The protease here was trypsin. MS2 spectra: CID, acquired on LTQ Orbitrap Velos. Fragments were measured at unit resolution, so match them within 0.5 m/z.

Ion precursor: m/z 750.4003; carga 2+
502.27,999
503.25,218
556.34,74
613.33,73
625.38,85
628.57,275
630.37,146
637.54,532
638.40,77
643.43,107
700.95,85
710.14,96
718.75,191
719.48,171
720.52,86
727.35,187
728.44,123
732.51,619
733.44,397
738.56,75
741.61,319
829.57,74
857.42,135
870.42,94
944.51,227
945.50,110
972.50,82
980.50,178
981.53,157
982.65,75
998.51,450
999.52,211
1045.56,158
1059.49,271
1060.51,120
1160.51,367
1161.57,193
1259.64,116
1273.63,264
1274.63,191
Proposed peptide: LILTDSINQPEEK
Confidence: 99%
Theoretical neutral mass: 1498.7879 Da | Matched intensity: 67% | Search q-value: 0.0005 | Measured neutral mass: 1498.786 Da
Fragment ions:
y4: 502.27
y4 iso1: 503.25
b5: 556.34
y5-NH3: 613.33
b6-H2O: 625.38
y5: 630.37
y11++: 637.54
b6: 643.43
y6-NH3: 727.35
b7-H2O: 738.56
p-H2O++: 741.61
y7: 857.42
b8: 870.42
y8: 944.51
y8 iso1: 945.50
b9-H2O: 980.50
b9: 998.51
b9 iso1: 999.52
y9: 1059.49
y9 iso1: 1060.51
y10: 1160.51
y10 iso1: 1161.57
y11: 1273.63
y11 iso1: 1274.63